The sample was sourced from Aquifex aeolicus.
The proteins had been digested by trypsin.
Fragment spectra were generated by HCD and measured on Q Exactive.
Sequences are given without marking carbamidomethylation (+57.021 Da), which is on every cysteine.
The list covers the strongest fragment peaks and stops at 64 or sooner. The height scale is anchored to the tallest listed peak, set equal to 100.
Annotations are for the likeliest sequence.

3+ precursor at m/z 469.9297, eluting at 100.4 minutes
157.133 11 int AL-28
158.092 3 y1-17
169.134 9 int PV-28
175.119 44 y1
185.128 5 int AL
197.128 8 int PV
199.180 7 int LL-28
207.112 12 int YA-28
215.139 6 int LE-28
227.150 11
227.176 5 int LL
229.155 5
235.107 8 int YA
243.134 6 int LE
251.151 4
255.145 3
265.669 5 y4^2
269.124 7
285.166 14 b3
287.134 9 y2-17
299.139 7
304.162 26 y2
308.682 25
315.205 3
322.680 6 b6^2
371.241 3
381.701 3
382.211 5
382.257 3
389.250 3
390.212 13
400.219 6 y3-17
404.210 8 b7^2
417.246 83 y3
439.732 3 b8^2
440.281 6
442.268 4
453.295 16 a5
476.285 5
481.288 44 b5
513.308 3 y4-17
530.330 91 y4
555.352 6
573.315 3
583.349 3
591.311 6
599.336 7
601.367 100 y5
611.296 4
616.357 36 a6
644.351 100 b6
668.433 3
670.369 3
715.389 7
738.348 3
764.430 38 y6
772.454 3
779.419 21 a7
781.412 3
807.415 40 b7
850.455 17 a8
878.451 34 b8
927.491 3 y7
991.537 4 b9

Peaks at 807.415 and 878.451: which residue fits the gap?
Here the gap is 71.036, a match for alanine (A) with its residue mass of 71.037.

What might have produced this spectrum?
1. AGRPVYYALLER [0.99]